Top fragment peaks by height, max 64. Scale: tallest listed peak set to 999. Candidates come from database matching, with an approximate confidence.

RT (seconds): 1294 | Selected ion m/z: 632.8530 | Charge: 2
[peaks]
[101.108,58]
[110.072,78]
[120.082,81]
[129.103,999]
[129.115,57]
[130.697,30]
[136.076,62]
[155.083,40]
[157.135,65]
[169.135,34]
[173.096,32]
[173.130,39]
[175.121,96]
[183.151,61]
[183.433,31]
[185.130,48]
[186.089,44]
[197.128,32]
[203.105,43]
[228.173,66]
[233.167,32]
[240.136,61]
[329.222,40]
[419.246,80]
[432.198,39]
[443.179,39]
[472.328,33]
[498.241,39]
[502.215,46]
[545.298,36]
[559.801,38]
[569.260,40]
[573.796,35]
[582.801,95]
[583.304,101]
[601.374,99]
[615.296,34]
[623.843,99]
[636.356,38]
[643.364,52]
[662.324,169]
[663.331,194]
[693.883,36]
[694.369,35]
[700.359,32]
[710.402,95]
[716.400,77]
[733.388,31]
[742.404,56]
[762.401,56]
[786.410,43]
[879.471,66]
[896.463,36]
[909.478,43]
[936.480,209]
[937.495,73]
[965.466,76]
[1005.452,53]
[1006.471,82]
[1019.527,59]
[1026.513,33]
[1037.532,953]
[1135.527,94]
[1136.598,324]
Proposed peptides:
- KVTGYDELLAR [0.99]
Modifications: none
Chemical formula: C56H93N15O18
Precursor error: +7.2 ppm
Bonds covered: 9 of 10
Protein: Large ribosomal subunit protein uL13 (rplM, A0A1M6GB11)
Position in protein: 86-96
Precursor neutral mass: 1263.691 Da
Peak identities:
101.108: a1
129.115: immonium R
136.076: immonium Y
175.121: y1
228.173: b2
329.222: b3
472.328: y4
559.801: y10-H2O^2+
601.374: y5
623.843: parent-H2O^2+
716.400: y6
879.471: y7
936.480: y8
1019.527: b9
1037.532: y9
1136.598: y10

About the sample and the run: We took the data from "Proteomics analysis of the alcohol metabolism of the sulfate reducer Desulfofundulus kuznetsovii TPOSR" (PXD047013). Sample source (organism): Desulfofundulus sp. TPOSR. For digestion, trypsin was used. For these measurements the instrument was Orbitrap Exploris 480 and fragmentation was done by HCD.